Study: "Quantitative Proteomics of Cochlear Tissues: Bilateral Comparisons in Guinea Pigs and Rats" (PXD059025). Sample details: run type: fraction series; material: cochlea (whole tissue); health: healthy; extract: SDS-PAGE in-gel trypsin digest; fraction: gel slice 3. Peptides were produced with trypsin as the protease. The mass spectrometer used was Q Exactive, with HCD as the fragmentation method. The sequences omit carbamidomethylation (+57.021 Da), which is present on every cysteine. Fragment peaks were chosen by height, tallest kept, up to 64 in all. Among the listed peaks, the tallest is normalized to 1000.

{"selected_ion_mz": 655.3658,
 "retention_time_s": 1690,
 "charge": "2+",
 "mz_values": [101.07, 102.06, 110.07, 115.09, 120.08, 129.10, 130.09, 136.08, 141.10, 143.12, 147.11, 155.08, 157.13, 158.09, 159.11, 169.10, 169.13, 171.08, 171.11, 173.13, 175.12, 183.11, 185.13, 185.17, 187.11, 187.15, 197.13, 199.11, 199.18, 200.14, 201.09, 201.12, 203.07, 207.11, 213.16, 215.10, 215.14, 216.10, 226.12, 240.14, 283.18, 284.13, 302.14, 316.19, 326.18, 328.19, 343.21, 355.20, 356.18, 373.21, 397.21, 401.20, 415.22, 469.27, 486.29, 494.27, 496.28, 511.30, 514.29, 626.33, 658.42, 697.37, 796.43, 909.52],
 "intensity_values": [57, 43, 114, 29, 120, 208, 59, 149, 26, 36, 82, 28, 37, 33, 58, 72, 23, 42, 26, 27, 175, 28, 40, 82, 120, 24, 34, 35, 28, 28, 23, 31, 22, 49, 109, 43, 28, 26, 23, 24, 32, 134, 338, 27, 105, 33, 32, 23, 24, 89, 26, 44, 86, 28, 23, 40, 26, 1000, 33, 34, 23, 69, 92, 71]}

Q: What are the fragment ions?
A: 143.12 = int VA-CO, 158.09 = y1-NH3, 159.11 = a2, 169.10 = b2-H2O, 171.11 = int VA, 175.12 = y1, 185.17 = int VL-CO, 187.11 = b2, 203.07 = int SD, 213.16 = int VL, 215.10 = int DV, 240.14 = int APA, 284.13 = b3-H2O, 302.14 = b3, 326.18 = y3-NH3, 328.19 = int DVL, 343.21 = y3, 373.21 = a4, 401.20 = b4, 415.22 = int SDVL, 486.29 = a5, 494.27 = y5-NH3, 496.28 = b5-H2O, 511.30 = y5, 514.29 = b5, 626.33 = y6, 697.37 = y7, 796.43 = y8, 909.52 = y9

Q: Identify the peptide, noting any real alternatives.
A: VSDVLVADPAPAR (prob. 99%)